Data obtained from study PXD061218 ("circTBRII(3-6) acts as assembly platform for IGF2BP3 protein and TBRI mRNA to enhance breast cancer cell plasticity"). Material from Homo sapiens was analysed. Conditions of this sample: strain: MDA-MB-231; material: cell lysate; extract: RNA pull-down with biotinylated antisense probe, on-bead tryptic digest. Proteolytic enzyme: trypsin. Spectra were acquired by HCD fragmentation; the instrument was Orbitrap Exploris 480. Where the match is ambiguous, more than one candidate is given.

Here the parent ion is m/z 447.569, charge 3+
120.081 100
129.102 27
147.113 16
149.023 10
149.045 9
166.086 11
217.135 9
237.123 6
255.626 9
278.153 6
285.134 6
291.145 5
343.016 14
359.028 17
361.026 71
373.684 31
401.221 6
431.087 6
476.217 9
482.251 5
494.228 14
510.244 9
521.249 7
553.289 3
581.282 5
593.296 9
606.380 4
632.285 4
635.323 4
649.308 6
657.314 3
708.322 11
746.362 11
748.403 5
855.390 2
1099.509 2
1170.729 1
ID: IKMIFDVESMK
Est. probability: 99%
Mods: none | Chemical formula: C60H101N13O17S2 | Matched intensity: 42% | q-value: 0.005 | Taxon: Homo sapiens | Observed mass: 1339.685 Da | Order taken from the database: I1-K2, M3-I4, E8-S9
Fragment assignments: 120.081 (imm. F), 129.102 (y1-H2O+), 147.113 (y1+), 278.153 (y2+), 476.217 (y4-H2O+), 494.228 (y4+), 593.296 (y5+), 708.322 (y6+), 748.403 (b6+), 855.390 (y7+), 1099.509 (y9+)